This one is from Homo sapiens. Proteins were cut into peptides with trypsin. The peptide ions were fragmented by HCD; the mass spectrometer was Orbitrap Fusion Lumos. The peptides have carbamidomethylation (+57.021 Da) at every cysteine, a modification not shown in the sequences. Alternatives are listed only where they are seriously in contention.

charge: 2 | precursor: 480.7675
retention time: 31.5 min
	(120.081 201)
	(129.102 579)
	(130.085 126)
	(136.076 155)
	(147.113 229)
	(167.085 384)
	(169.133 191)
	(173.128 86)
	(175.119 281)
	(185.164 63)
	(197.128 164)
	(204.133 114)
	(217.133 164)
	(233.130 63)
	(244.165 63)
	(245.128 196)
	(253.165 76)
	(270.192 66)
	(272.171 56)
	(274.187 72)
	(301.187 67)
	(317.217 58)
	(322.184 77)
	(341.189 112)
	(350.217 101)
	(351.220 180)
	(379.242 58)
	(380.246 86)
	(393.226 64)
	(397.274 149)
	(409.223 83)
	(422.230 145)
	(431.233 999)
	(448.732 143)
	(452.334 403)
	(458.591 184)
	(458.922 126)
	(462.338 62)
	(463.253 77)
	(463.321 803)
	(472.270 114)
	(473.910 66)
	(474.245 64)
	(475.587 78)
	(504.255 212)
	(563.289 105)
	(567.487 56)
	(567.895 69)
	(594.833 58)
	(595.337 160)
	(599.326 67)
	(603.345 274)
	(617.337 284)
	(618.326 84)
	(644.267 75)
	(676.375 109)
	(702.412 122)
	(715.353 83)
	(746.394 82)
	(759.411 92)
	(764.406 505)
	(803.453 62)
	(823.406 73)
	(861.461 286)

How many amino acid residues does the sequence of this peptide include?
The peptide is 8 residues long.

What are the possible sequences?
VPFIYGHK, 0.99

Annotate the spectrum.
431.233 y_7²⁺ | 129.102 y_1-H2O | 764.406 y_6 | 861.461 y_7 | 617.337 y_5 | 147.113 y_1 | 504.255 y_4 | 120.081 immonium F | 169.133 a_2 | 197.128 b_2 | 136.076 immonium Y | 130.085 y_1-NH3 | 341.189 y_3 | 715.353 internal PFIYGH

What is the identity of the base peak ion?
m/z 431.233 is y_7²⁺: the last 7 residues (PFIYGHK), charge 2+.